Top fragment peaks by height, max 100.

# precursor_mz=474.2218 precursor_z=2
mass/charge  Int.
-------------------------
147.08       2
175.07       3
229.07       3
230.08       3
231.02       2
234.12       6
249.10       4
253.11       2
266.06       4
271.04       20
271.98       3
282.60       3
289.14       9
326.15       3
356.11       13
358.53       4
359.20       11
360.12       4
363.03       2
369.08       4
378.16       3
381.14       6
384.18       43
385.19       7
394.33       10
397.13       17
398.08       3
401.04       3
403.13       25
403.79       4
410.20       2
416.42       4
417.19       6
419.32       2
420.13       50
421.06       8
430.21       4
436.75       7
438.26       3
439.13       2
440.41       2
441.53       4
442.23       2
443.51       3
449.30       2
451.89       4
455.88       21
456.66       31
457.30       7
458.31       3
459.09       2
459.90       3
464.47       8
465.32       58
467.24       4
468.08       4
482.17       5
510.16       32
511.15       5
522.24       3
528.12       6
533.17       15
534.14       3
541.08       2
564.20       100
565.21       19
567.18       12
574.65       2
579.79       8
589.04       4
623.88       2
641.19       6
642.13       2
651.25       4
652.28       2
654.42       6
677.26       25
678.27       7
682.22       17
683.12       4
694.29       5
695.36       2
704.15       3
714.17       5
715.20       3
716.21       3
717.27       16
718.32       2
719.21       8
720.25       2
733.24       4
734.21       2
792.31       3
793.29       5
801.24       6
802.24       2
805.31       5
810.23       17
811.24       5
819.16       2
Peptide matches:
1. HQDFWSK (99%)
Modified residues: none; Formula: C44H58N12O12; Calculated monoisotopic mass: 946.4297 Da; Error: -0.7 ppm; Share of listed intensity explained: 32%; Cleavages seen: 6 of 6; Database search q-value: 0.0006; Protein match: Universal stress protein A (uspA, P0AED2); Position in protein: 112-118; Species: Escherichia coli; Neutral mass: 946.429 Da; Specificity: one end was not made by the enzyme
Fragment matches: 147.08 = y1 | 234.12 = y2 | 420.13 = y3 | 567.18 = y4 | 682.22 = y5 | 810.23 = y6 | 266.06 = b2 | 381.14 = b3 | 528.12 = b4 | 714.17 = b5 | 801.24 = b6 | 403.13 = y3-NH3 | 792.31 = y6-H2O | 249.10 = b2-NH3 | 363.03 = b3-H2O | 510.16 = b4-H2O | 465.32 = precursor-H2O 2+ | 421.06 = y3 M+1 | 683.12 = y5 M+1 | 802.24 = b6 M+1 | 811.24 = y6 M+1

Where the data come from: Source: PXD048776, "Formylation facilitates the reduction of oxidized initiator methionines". Source organism: Escherichia coli. Conditions of this sample: method: C18 nanoLC, Orbitrap Fusion Lumos, positive mode, DDA CID. The sample was digested using trypsin. The experiment used CID for fragmentation. Fragments were measured at unit resolution, so match them within 0.5 m/z.